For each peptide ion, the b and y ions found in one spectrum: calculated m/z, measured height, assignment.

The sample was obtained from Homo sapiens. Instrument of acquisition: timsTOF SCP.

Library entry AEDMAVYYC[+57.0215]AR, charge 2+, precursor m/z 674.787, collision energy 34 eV
[316.114,857] <b3>
[406.187,227] <y3>
[518.192,338] <b5>
[569.250,1000] <y4>
[732.313,559] <y5>
[831.382,162] <y6>
[902.419,461] <y7>
[1033.459,266] <y8>

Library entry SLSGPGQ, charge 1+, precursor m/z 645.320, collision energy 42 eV
[301.151,1000] <y3>
[358.172,669] <y4>
[445.204,415] <y5>
[499.251,449] <b6>
[558.288,704] <y6>

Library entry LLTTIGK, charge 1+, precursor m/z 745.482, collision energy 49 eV
[227.175,502] <b2>
[317.218,1000] <y3>
[328.223,378] <b3>
[418.266,455] <y4>
[429.271,442] <b4>
[519.314,571] <y5>
[542.355,305] <b5>

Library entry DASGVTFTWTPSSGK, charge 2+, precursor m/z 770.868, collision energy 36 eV
[204.134,758] <y2>
[331.125,1000] <b4>
[378.198,439] <y4>
[430.193,742] <b5>
[475.251,591] <y5>
[576.299,76] <y6>
[762.378,682] <y7>
[779.357,348] <b8>
[863.426,394] <y8>
[1010.494,250] <y9>
[1111.542,515] <y10>
[1267.632,174] <y12>

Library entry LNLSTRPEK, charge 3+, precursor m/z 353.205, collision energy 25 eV
[359.198,502] <y6++>
[373.208,417] <y3>
[415.740,502] <y7++>
[456.251,352] <b8++>
[472.762,357] <y8++>
[529.298,357] <b5>
[529.309,462] <y4>
[630.357,593] <y5>
[717.389,1000] <y6>
[830.473,538] <y7>

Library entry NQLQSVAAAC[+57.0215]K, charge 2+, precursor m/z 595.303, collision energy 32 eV
[243.109,375] <b2>
[307.143,384] <y2>
[356.193,1000] <b3>
[378.181,366] <y3>
[449.218,537] <y4>
[520.255,384] <y5>
[619.323,278] <y6>
[706.355,486] <y7>
[812.426,315] <b8>
[834.414,208] <y8>
[947.498,417] <y9>

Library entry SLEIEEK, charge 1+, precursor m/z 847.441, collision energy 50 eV
[201.123,620] <b2>
[276.155,884] <y2>
[330.166,977] <b3>
[405.198,1000] <y3>
[443.250,760] <b4>
[518.282,860] <y4>
[572.293,527] <b5>
[647.325,984] <y5>
[701.335,558] <b6>

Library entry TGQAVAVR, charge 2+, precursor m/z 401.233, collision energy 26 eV
[274.187,681] <y2>
[287.135,62] <b3>
[345.224,312] <y3>
[358.172,292] <b4>
[444.293,1000] <y4>
[515.330,896] <y5>
[627.346,465] <b7>
[643.389,979] <y6>
[700.410,667] <y7>

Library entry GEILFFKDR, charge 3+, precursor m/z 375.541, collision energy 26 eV
[290.146,188] <y2>
[356.692,103] <y5++>
[413.235,224] <y6++>
[413.239,178] <b4>
[418.239,319] <b7++>
[418.241,616] <y3>
[565.309,1000] <y4>
[712.378,377] <y5>
[825.462,153] <y6>

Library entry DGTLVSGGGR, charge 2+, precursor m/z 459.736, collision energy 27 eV
[274.103,303] <b3>
[346.183,239] <y4>
[387.187,194] <b4>
[433.215,1000] <y5>
[532.284,770] <y6>
[573.288,146] <b6>
[645.368,340] <y7>
[746.416,185] <y8>

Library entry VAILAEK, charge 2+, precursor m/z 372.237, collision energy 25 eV
[276.155,504] <y2>
[284.197,398] <b3>
[347.193,605] <y3>
[460.277,883] <y4>
[573.361,1000] <y5>
[644.398,767] <y6>

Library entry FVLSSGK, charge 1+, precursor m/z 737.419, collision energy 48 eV
[204.134,788] <y2>
[247.144,310] <b2>
[291.166,337] <y3>
[360.228,587] <b3>
[378.198,674] <y4>
[491.282,1000] <y5>
[590.351,418] <y6>
[591.314,152] <b6>